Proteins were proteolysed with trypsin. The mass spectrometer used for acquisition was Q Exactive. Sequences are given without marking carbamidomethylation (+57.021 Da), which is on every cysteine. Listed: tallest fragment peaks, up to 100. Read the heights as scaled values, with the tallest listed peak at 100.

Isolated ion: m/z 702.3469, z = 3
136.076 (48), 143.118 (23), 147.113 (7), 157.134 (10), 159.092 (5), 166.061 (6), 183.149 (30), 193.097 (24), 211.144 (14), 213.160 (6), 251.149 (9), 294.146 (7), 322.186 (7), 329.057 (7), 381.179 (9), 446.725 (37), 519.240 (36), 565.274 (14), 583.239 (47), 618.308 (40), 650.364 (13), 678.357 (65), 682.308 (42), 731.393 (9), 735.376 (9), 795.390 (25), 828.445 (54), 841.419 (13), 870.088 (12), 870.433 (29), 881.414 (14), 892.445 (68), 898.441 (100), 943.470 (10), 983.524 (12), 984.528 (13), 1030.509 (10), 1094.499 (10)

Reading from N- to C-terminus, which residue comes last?
Lysine, K.

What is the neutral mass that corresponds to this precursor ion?
2104.019 Da = 3 × (m/z − 1.00728).

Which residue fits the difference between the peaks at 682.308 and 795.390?
The gap is 113.082, which matches leucine or isoleucine (L/I), residue mass 113.084.

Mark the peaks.
Y immonium = 136.076, y1 = 147.113, int PL-CO = 183.149, int PL = 211.144, int LV = 213.160, b2 = 251.149, y2 = 294.146, b3 = 322.186, y3 = 381.179, y8 2+ = 446.725, y5-CH4SO = 519.240, b5 = 565.274, y5 = 583.239, y6-CH4SO = 618.308, a6 = 650.364, b6 = 678.357, y6 = 682.308, y7-CH4SO = 731.393, y7 = 795.390, y8-CH4SO = 828.445, b7 = 841.419, b8-NH3 = 881.414, y8 = 892.445, b8 = 898.441, y9-CH4SO = 943.470, y10-CH4SO = 1030.509, y10 = 1094.499

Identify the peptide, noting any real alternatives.
1. IHAENLYGISDPLVSDSM[Oxidation]K	0.99

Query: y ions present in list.
y1, y2, y3, y5, y6, y7, y8 and y10.

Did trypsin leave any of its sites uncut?
No site was missed.